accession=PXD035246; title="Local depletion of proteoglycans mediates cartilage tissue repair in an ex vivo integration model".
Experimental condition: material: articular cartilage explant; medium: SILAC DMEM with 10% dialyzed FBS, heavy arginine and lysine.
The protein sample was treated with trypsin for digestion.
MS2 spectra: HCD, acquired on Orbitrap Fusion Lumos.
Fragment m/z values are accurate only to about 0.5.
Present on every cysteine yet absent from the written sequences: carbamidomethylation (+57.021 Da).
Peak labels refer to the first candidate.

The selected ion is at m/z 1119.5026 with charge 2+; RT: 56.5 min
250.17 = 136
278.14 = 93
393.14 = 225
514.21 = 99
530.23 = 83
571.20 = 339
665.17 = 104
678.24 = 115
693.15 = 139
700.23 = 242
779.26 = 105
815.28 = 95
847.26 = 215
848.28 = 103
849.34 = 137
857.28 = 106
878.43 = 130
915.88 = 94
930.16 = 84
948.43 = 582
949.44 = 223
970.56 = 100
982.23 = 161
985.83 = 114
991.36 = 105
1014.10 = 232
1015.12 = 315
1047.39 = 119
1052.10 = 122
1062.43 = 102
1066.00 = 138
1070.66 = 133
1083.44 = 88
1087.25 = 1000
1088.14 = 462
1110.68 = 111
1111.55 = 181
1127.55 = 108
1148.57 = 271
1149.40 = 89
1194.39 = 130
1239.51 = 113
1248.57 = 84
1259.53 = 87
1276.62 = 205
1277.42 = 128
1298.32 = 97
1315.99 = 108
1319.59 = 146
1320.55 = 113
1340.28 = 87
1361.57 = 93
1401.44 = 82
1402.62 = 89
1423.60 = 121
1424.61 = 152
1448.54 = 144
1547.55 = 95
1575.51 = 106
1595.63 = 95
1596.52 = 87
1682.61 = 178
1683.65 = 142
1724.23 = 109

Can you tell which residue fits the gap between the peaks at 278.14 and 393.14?
Gap of 115.00 observed, consistent with residue mass 115.03 for aspartate (D).

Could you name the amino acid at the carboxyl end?
Arginine [R].

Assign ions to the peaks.
y4 (514.21) | y5 +G (571.20) | y7 +FE (847.26) | y8 +T (948.43) | y9 +V (1047.39) | y10 +T (1148.57) | y11 +Q (1276.62) | y12 +F (1423.60) | y14 +GD (1595.63) | y15 +S (1682.61) | b2 +NY (278.14) | b3 +D (393.14) | b7 (815.28) | a2 (250.17) | b6 or y6 (700.23) | y18 2+ or a9 (1062.43) | prec-H2O 2+ (1110.68) | y7 M+1 (848.28) | y8 M+1 (949.44) | y10 M+1 (1149.40) | y11 M+1 (1277.42) | y14 M+1 (1596.52) | y15 M+1 (1683.65)

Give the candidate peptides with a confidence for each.
NYDYSGDFQTVTFEGPEIR
Conf.: 99%

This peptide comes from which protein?
Collagen alpha-1(XIV) chain (A0A480LFD9), residues 1351 to 1369; the same sequence is also encoded elsewhere (other genes: 28).

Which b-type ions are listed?
b2, b3 and b7.